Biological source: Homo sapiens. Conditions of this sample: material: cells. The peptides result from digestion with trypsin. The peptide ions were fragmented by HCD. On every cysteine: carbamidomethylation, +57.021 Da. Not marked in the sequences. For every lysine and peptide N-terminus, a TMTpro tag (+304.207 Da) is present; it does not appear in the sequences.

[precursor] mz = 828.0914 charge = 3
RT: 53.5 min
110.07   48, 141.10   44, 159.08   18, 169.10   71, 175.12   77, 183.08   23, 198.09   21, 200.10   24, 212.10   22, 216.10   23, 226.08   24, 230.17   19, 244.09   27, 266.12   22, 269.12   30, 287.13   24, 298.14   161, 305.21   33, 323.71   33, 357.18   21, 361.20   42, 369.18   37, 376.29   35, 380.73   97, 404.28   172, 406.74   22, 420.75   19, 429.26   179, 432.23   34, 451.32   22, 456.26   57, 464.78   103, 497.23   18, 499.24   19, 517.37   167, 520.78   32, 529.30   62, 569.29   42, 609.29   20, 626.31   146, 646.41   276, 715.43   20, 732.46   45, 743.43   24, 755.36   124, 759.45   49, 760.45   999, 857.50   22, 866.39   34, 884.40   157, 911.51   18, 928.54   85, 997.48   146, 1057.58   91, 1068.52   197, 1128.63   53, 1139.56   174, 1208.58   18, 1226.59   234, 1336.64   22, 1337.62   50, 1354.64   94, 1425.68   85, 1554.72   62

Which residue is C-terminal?
Arginine (R).

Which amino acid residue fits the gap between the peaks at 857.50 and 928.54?
Taking the difference yields 71.04, in agreement with alanine (A), residue mass 71.04.

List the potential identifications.
VIENPAEAQSAALEEGHAWR
ID confidence: near certain

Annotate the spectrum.
110.07 (imm H), 141.10 (int(PA-CO)), 159.08 (int(SA)), 169.10 (int(PA)), 175.12 (y1+), 198.09 (int(QS-H2O)), 200.10 (int(AQ)), 212.10 (int(NP)), 216.10 (int(QS)), 226.08 (int(EN-H2O)), 244.09 (int(EN)), 266.12 (int(GHA)), 269.12 (int(AQS-H2O)), 287.13 (int(AQS)), 298.14 (int(PAE)), 305.21 (tag ion), 357.18 (int(IEN)), 361.20 (y2+), 369.18 (y6-H2O++), 376.29 (a1+), 404.28 (b1+), 432.23 (y3+), 497.23 (int(PAEAQ)), 499.24 (y8++), 517.37 (b2+), 569.29 (y4+), 609.29 (y5-NH3+), 626.31 (y5+), 646.41 (b3+), 732.46 (a4+), 743.43 (b4-NH3+), 755.36 (y6+), 760.45 (b4+), 857.50 (b5+), 866.39 (y7-H2O+), 884.40 (y7+), 911.51 (b6-NH3+), 928.54 (b6+), 997.48 (y8+), 1057.58 (b7+), 1068.52 (y9+), 1128.63 (b8+), 1139.56 (y10+), 1208.58 (y11-H2O+), 1226.59 (y11+), 1336.64 (y12-H2O+), 1337.62 (y12-NH3+), 1354.64 (y12+), 1425.68 (y13+), 1554.72 (y14+)

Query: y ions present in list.
y1, y2, y3, y4, y5, y6, y7, y8, y9, y10, y11, y12, y13 and y14.

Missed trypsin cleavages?
Count: 0.

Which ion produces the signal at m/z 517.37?
Identity of m/z 517.37: b2+ - the first 2 residues (VI), charge 1+.

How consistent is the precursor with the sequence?
Referenced to the computed m/z of 828.0930, the error is -2.0 ppm.